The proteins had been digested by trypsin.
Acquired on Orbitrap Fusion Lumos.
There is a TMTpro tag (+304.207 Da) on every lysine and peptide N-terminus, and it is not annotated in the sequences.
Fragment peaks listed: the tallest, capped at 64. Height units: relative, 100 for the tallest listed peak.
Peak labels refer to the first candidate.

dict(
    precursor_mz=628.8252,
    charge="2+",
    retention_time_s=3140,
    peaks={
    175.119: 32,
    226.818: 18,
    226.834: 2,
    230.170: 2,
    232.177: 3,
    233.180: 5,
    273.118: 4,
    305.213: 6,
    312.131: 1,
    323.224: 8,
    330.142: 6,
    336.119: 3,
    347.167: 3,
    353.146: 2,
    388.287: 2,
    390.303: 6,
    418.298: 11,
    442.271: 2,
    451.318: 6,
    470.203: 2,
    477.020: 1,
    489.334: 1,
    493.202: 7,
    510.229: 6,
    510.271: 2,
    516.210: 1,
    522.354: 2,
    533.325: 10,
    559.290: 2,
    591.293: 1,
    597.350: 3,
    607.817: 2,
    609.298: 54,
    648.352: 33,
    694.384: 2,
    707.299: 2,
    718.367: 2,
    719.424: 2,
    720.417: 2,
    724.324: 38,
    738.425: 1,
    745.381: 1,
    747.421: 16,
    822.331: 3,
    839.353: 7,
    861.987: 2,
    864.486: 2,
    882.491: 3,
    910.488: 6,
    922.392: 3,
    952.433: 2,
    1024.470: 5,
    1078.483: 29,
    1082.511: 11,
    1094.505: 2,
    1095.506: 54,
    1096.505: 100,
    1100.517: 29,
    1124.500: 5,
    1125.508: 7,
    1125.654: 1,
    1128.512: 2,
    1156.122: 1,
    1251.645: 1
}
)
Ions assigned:
- 175.119: y1
- 273.118: y2-NH3
- 305.213: tag ion
- 330.142: y3-NH3
- 336.119: YGD internal
- 347.167: y3
- 390.303: a1
- 418.298: b1
- 493.202: y4-NH3
- 510.229: y4
- 533.325: b2
- 591.293: y5-H2O
- 609.298: y5
- 648.352: b3
- 707.299: y6-NH3
- 719.424: a4
- 724.324: y6
- 747.421: b4
- 822.331: y7-NH3
- 839.353: y7
- 882.491: a5
- 910.488: b5
Sequence: LDDVYGDR (secure)
Chemical formula: C48[13C]7H86N12[15N]2O19; Error: -0.9 ppm; Matched intensity: 44%; Cleavages seen: 6 of 7; Measured neutral mass: 1255.636 Da; Order not fixed by the main ion series: G6-D7